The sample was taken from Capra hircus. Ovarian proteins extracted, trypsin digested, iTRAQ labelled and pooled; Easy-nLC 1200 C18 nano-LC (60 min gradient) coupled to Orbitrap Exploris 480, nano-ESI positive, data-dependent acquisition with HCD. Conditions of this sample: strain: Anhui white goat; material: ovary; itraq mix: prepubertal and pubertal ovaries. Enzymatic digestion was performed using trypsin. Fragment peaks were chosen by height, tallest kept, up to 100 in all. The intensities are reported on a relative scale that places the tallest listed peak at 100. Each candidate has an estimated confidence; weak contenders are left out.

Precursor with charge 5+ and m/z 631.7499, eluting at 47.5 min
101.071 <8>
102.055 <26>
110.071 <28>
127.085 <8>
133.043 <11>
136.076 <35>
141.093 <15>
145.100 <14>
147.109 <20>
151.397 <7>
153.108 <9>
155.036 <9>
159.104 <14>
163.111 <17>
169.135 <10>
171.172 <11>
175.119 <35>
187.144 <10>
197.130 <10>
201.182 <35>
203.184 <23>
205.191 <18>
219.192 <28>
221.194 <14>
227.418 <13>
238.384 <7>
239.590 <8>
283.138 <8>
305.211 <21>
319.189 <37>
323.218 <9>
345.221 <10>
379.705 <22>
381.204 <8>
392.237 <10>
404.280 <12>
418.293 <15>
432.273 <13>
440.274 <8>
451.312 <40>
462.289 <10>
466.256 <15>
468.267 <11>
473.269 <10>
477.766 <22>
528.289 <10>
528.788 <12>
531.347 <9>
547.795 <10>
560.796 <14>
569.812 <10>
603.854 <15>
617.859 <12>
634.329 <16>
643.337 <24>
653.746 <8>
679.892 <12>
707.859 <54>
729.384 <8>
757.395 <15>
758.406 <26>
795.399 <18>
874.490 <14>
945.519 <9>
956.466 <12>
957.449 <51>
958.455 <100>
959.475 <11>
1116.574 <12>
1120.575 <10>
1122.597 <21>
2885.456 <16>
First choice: [iTRAQ8plex]-SHTQPVTTEEVVIAATLQASAHQK[iTRAQ8plex]
Est. probability: 90%
Runners-up: none
Cleavages seen: 11 of 23
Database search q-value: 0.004
Residues whose order the peaks leave open: H2-Q4, P5-V6, T8-E9, V12-A14, A15-Q18, S20-Q23
Explained peaks:
y1+	451.31
y5+	874.49
y6+	945.52
y6++	473.27
y10++	679.89
b1+	392.24
b4+	758.41
b4++	379.71
b6++	477.77
b7++	528.29
b9++	643.34
b10++	707.86
b11++	757.40
y7-NH3++	528.79
b8-H2O++	569.81
b9-H2O++	634.33
imm. Q	101.07
imm. E	102.06
imm. H	110.07
intact tag	305.21